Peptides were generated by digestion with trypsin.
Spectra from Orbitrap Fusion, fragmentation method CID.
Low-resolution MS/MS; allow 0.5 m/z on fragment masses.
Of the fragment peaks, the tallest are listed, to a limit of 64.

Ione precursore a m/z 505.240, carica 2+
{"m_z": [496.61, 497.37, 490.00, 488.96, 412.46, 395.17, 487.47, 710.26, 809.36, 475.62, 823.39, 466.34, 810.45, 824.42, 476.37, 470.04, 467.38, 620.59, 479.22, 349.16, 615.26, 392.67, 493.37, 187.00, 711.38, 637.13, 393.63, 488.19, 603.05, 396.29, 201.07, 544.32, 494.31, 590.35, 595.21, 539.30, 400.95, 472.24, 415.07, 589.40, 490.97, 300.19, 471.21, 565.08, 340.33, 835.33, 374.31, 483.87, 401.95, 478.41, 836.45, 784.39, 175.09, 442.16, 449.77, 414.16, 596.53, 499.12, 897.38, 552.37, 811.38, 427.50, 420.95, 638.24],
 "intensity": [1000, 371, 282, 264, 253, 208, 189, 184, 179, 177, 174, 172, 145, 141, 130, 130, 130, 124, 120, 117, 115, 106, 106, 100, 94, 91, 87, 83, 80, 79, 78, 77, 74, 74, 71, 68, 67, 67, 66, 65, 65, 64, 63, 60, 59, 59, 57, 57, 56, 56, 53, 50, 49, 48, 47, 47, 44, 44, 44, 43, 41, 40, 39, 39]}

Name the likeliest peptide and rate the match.
GELDEAGYR, confident

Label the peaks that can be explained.
175.09: y1, 187.00: b2, 300.19: b3, 395.17: y3, 396.29: y3 M+1, 412.46: y7++, 415.07: b4, 466.34: y4, 496.61: parent-H2O++, 544.32: b5, 595.21: y5, 615.26: b6, 710.26: y6, 711.38: y6 M+1, 823.39: y7, 835.33: b8